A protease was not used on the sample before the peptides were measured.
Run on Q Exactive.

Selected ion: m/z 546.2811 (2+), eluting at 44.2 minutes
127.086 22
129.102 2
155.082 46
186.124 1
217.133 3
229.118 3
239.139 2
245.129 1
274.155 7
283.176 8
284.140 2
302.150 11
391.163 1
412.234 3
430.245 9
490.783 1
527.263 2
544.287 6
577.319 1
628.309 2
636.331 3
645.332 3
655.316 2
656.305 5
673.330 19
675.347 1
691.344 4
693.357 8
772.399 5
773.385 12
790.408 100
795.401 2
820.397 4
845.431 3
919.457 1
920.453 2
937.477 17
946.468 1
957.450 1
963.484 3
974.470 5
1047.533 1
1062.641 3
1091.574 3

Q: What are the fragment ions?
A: 636.331 (y5), 693.357 (y6), 790.408 (y7), 937.477 (y8), 155.082 (b2), 302.150 (b3), 845.431 (b8), 974.470 (b9), 229.118 (y2-H2O), 675.347 (y6-H2O), 772.399 (y7-H2O), 773.385 (y7-NH3), 920.453 (y8-NH3), 284.140 (b3-H2O), 957.450 (b9-NH3), 127.086 (a2), 274.155 (a3), 186.124 (internal GK), 217.133 (internal PF-CO), 245.129 (internal PF), 283.176 (internal PGK), 391.163 (internal FNE), 430.245 (internal FPGK), 544.287 (internal PGKFN), 673.330 (internal PGKFNE)

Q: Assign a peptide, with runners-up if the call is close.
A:
1. GPFPGKFNEV (confidence 99%)

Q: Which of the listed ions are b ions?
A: b2, b3, b8 and b9.